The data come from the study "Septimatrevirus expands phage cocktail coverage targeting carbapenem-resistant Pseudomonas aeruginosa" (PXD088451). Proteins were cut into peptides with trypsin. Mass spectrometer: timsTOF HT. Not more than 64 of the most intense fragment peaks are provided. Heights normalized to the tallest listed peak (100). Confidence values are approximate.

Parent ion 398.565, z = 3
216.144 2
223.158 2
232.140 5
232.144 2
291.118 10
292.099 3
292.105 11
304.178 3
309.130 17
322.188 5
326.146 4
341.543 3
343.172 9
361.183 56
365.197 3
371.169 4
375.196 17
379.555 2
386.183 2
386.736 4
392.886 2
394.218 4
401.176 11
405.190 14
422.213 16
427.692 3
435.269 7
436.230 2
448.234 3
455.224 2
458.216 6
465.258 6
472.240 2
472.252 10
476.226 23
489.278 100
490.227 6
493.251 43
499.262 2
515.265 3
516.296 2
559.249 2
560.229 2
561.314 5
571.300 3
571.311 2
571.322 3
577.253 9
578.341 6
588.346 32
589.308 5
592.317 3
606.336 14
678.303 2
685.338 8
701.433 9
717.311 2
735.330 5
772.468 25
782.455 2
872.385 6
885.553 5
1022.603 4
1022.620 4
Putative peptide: GNHIALVKEGR
Match confidence: 99%
Molecular formula: C51H88N18O15; Matched intensity: 76%; Backbone bonds with an ion: 9 of 10; Protein: Virion protein (A0A6M4B745); Position in protein: 157-167; Precursor neutral mass: 1192.673 Da; Residues the ladder does not order: G10-R11
Ions assigned: 232.14 y2, 291.12 b3-H2O, 292.11 b3-NH3, 309.13 b3, 322.19 HIA internal, 341.54 y9+++, 343.17 y3-H2O, 361.18 y3, 379.56 y10+++, 386.74 y7++, 392.89 precursor-NH3+++, 394.22 a4, 405.19 b4-NH3, 422.21 b4, 435.27 HIAL internal, 436.23 NHIA internal, 465.26 a5, 472.25 y4-NH3, 476.23 b5-NH3, 489.28 y4, 493.25 b5, 571.32 y5-NH3, 578.34 a6, 588.35 y5, 589.31 b6-NH3, 606.34 b6, 701.43 y6, 772.47 y7, 885.55 y8, 1022.60 y9